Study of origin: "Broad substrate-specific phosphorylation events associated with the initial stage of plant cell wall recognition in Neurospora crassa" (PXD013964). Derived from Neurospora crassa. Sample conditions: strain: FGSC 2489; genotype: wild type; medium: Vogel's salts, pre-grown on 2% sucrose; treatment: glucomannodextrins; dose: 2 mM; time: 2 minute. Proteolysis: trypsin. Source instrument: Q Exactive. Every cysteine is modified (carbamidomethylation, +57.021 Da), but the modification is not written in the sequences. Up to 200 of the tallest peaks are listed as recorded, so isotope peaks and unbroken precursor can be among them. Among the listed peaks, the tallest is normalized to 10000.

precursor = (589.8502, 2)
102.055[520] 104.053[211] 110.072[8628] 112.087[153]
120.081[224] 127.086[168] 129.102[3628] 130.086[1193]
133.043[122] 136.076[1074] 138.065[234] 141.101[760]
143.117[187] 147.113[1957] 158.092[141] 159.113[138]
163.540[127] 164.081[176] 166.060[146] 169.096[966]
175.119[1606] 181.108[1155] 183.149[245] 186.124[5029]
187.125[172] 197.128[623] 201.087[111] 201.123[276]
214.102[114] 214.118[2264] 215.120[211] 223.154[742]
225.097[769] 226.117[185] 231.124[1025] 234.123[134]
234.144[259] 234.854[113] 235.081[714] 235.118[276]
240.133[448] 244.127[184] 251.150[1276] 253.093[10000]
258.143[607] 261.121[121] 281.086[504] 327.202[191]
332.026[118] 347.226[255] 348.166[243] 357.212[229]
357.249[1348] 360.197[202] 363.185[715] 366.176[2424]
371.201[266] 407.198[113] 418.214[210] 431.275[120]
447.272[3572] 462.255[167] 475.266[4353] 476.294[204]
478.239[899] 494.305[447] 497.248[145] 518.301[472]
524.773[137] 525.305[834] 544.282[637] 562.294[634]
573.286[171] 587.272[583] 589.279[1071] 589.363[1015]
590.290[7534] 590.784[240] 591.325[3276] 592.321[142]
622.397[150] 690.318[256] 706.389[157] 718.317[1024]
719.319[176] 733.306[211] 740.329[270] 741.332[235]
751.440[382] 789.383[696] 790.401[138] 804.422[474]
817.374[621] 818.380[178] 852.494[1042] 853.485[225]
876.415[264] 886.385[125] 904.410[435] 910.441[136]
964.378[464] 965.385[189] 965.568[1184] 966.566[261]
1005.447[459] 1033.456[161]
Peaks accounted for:
| m/z | ion |
|---|---|
| 147.113 | y1 |
| 357.249 | y3 |
| 494.305 | y4 |
| 622.397 | y5 |
| 751.440 | y6 |
| 852.494 | y7 |
| 965.568 | y8 |
| 214.118 | b2 |
| 327.202 | b3 |
| 129.102 | y1-H2O |
| 130.086 | y1-NH3 |
| 476.294 | y4-H2O |
| 804.422 | b7-H2O |
| 186.124 | a2 |
| 102.055 | imm E |
| 110.072 | imm H |
| 187.125 | a2 13C |
| 215.120 | b2 13C |
| 966.566 | y8 13C |
Proposed peptide: NVITEKHPLK
Confidence: confident
Formula: C53H91N15O15 | Precursor error: +3.3 ppm | Intensity explained: 32% | Bonds covered: 7 of 9 | From protein: 60S ribosomal protein L20 (NCU08389, V5IQT8) | Residues: 62-71 | Species: Neurospora crassa | Measured neutral mass: 1177.686 Da | Peptide ends: one end was not made by the enzyme | Stretches of unproven order: N1-V2, P8-L9